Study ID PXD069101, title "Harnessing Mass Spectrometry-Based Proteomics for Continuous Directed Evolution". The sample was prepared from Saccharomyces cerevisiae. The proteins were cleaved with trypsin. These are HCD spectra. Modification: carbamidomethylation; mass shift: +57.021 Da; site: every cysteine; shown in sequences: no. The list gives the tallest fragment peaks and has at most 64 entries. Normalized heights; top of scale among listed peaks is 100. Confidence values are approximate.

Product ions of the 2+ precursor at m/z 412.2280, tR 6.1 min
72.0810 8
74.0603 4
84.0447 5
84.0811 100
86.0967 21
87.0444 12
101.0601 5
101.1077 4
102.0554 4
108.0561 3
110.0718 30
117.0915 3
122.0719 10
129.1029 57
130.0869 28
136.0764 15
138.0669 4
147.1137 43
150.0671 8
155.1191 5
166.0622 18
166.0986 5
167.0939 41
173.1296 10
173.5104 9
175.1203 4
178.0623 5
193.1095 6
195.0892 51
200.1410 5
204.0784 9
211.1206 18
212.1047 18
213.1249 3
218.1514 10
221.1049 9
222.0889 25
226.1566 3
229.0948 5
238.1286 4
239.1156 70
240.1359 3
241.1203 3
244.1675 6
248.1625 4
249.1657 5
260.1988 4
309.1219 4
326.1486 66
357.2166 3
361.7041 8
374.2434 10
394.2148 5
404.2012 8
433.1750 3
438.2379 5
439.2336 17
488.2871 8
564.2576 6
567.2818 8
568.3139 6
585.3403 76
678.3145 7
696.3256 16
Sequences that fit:
* THPNNIK [confident]
Mods: none | Calculated mass: 822.4348 Da | Precursor error: +8.1 ppm
Ion assignments:
84.08	imm K-NH3
585.34	y5+
239.12	b2+
326.15	internal PNN
129.10	y1-H2O+
147.11	y1+
110.07	imm H
130.09	y1-NH3+
86.10	imm L/I
211.12	a2+
439.23	internal PNNI
374.24	y3+
221.10	b2-H2O+
361.70	y6++
488.29	y4+
568.31	y5-NH3+
564.26	b5+
101.11	imm K
260.20	y2+
74.06	a1+
357.22	y3-NH3+
Probable second peptide in the scan: KEEGYAK, 2+, precursor 412.71. Ions: y2+ 218.15, y4+ 438.24, y5+ 567.28, b6+ 678.31, y6+ 696.33